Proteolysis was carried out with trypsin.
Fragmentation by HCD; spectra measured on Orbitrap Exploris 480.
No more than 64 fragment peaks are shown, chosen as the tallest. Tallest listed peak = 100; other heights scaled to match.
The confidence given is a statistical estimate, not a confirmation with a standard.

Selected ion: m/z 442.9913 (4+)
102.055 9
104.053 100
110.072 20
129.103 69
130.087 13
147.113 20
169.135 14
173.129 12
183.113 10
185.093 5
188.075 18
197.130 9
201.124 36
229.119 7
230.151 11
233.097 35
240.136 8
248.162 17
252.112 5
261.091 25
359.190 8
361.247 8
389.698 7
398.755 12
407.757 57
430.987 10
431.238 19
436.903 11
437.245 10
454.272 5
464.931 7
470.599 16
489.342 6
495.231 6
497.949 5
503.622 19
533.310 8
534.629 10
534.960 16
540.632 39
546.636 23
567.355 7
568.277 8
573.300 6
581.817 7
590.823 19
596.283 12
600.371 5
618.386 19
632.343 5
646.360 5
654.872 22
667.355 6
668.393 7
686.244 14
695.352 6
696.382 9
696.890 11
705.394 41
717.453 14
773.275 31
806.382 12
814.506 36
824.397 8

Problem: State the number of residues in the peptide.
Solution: Residue count: 15.

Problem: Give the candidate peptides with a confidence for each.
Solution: MEVTKDNHPVEKLTK (99%)

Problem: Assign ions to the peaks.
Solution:
147.113: y1
248.162: y2
361.247: y3
489.342: y4
618.386: y5
717.453: y6
814.506: y7
407.757: y7(2+)
533.310: y9(2+)
590.823: y10(2+)
654.872: y11(2+)
705.394: y12(2+)
470.599: y12(3+)
503.622: y13(3+)
546.636: y14(3+)
261.091: b2
129.103: y1-H2O
130.087: y1-NH3
230.151: y2-H2O
600.371: y5-H2O
398.755: y7-H2O(2+)
581.817: y10-H2O(2+)
646.360: y11-NH3(2+)
696.382: y12-H2O(2+)
233.097: a2
169.135: internal-PV-CO
173.129: internal-VT-CO
183.113: internal-VT-H2O
197.130: internal-PV
201.124: internal-VT
229.119: internal-EV
252.112: internal-NH
495.231: internal-KDNH
567.355: internal-PVEKL
102.055: immonium E
104.053: immonium M
110.072: immonium H
696.890: y12-H2O(2+) isotope

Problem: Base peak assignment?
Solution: The peak at m/z 104.053 is the ion immonium M, which here means the immonium ion of methionine.

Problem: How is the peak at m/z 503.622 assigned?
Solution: The signal at m/z 503.622 is annotated y13(3+): the last 13 residues (VTKDNHPVEKLTK), charge 3+.

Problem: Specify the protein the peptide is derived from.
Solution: NADH-quinone oxidoreductase subunit B (nuoB, A0A1M6KVK7, Desulfofundulus thermosubterraneus), residues 1 to 15.

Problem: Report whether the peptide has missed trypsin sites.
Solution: 2 skipped, after K5 and K12.